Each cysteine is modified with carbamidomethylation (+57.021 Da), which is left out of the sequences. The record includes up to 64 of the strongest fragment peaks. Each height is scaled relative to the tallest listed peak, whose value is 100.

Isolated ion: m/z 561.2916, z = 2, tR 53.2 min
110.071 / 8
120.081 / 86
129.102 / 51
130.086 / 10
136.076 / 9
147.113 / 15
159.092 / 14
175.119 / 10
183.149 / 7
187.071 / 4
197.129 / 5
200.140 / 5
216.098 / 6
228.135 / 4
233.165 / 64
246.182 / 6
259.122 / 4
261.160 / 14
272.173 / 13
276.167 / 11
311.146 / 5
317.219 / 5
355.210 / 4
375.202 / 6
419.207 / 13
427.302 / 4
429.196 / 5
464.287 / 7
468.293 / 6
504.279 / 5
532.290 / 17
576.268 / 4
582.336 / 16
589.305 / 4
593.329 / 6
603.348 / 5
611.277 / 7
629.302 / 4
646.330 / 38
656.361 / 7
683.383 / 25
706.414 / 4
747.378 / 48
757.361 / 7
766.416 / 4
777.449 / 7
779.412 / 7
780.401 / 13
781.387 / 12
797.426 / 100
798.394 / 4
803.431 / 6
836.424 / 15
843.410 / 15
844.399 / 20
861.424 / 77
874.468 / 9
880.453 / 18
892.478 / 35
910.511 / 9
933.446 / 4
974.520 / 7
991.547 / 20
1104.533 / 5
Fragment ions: [(175.119, "y1 +R"), (272.173, "y2 +P"), (419.207, "y3 +M(ox)"), (532.290, "y4 +I"), (646.330, "y5 +N"), (747.378, "y6 +T"), (861.424, "y7 +N"), (974.520, "y8 +L"), (261.160, "b2 +FL"), (375.202, "b3 +N"), (355.210, "y3-64"), (468.293, "y4-64"), (582.336, "y5-64"), (629.302, "y5-17"), (683.383, "y6-64"), (797.426, "y7-64"), (843.410, "y7-18"), (844.399, "y7-17"), (910.511, "y8-64"), (233.165, "a2"), (200.140, "internal-LN-28"), (216.098, "internal-NT"), (228.135, "internal-LN"), (120.081, "imm F")]
Putative IDs:
- FLNTNIM(ox)PR: 99%
PTMs: oxidation on M7 | Molecular formula: C49H80N14O14S | Mass error: -1.1 ppm | Intensity explained: 62% | Backbone bonds with an ion: 8 of 8 | Measured neutral mass: 1120.569 Da | Residues whose order the peaks leave open: none
Further peaks fit a co-eluting peptide: KVDAIEFAVK/2 at m/z 560.32, with y1 147.113, y2 246.182, y3 317.219, y4 464.287, y5 593.329, b6 656.361, y6 706.414, y7 777.449, b7 803.431, b8 874.468, y8 892.478, y9 991.547

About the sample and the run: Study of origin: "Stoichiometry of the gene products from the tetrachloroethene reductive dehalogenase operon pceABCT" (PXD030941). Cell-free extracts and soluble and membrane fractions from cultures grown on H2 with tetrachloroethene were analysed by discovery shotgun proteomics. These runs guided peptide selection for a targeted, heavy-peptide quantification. Proteolysis: trypsin. Instrument: Orbitrap Exploris 480.